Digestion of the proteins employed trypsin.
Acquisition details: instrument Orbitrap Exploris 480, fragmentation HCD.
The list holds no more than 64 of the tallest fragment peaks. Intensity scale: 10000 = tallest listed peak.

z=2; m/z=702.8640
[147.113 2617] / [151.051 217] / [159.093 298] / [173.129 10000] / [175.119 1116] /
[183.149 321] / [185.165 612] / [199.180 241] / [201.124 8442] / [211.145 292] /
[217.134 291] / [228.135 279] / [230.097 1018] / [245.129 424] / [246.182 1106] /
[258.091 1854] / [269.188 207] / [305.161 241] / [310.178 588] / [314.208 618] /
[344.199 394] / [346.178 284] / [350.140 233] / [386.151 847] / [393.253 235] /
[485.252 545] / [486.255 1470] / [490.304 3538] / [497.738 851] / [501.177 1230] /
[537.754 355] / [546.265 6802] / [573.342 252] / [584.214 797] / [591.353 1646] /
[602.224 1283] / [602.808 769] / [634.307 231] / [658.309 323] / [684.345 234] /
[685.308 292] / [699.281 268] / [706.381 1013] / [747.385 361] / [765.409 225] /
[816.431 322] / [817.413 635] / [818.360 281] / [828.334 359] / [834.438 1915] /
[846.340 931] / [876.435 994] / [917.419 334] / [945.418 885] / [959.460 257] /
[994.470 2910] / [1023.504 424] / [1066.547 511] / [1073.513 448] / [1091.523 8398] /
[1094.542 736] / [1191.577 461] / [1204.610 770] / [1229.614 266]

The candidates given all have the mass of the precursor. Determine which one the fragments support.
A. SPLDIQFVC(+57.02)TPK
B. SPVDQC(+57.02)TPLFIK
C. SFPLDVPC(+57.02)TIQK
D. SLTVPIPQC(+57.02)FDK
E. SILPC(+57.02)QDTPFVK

Answer: E

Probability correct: 99%
Ion assignments: y1 (147.113) | a2 (173.129) | internal-LP-CO (183.149) | b2 (201.124) | internal-LP (211.145) | internal-PF-CO (217.134) | internal-PC(+57.02)-CO (230.097) | internal-PF (245.129) | y2 (246.182) | internal-PC(+57.02) (258.091) | b3 (314.208) | internal-PFV (344.199) | internal-TPF (346.178) | internal-PC(+57.02)Q (386.151) | y3 (393.253) | y4 (490.304) | y8++ (497.738) | internal-PC(+57.02)QD (501.177) | y9-NH3++ (537.754) | y9++ (546.265) | y5-H2O (573.342) | y5 (591.353) | internal-PC(+57.02)QDT (602.224) | y10++ (602.808) | internal-PC(+57.02)QDTP (699.281) | y6 (706.381) | y7-H2O (816.431) | y7-NH3 (817.413) | y7 (834.438) | y8 (994.470) | y9-H2O (1073.513) | y9 (1091.523) | y10 (1204.610)